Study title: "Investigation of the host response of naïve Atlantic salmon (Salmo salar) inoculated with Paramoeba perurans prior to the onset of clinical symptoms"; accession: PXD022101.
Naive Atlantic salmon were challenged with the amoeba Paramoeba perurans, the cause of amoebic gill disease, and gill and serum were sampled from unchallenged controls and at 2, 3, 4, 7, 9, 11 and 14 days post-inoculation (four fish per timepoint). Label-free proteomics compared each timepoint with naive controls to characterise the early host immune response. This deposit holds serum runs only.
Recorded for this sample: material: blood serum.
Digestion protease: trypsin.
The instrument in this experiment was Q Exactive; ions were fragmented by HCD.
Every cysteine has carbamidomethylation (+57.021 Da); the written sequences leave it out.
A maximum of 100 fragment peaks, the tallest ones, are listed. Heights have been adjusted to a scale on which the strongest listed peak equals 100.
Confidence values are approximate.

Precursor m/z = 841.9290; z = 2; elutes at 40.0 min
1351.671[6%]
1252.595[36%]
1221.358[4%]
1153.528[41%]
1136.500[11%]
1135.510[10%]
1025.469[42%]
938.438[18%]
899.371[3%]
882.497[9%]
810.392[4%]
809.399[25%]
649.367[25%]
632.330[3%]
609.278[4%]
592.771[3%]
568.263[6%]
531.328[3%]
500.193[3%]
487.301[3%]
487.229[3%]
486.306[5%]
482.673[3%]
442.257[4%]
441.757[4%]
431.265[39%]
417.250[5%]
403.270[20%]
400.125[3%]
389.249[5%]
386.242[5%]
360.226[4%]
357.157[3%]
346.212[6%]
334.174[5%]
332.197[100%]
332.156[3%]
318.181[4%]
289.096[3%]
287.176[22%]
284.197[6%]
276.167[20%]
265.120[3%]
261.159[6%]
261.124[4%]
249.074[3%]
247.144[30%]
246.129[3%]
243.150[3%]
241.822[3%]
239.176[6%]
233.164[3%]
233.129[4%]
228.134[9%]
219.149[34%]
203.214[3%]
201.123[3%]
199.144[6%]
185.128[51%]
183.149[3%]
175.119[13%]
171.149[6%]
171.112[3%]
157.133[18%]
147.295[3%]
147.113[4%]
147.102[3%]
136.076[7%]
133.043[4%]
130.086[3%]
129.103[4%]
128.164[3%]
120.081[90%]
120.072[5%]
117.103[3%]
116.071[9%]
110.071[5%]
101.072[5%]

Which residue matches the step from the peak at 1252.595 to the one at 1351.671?
gap=99.076; residue=valine (V); residue mass=99.068

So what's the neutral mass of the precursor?
Taking the proton mass 1.00728 off the m/z and then multiplying by 2 gives 1681.843 Da.

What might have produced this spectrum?
ALFVVQSECPYITR, 0.99

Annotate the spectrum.
332.197 -> b3, 120.081 -> imm. F, 185.128 -> b2, 1025.469 -> y8, 1153.528 -> y9, 431.265 -> b4, 1252.595 -> y10, 219.149 -> internal-FV-CO, 247.144 -> internal-FV, 649.367 -> y5, 809.399 -> y6, 403.270 -> a4, 276.167 -> y2, 157.133 -> a2, 938.438 -> y7, 175.119 -> y1, 1136.500 -> y9-NH3, 1135.510 -> y9-H2O, 228.134 -> internal-VQ, 136.076 -> imm. Y, 346.212 -> internal-FVV, 1351.671 -> y11, 568.263 -> y9-H2O(2+), 171.149 -> internal-VV-CO, 199.144 -> internal-VV, 261.159 -> internal-LF, 101.072 -> imm. Q, 389.249 -> y3, 360.226 -> internal-LFV, 133.043 -> imm. C(cam), 261.124 -> internal-PY, 233.129 -> internal-PY-CO, 233.164 -> internal-LF-CO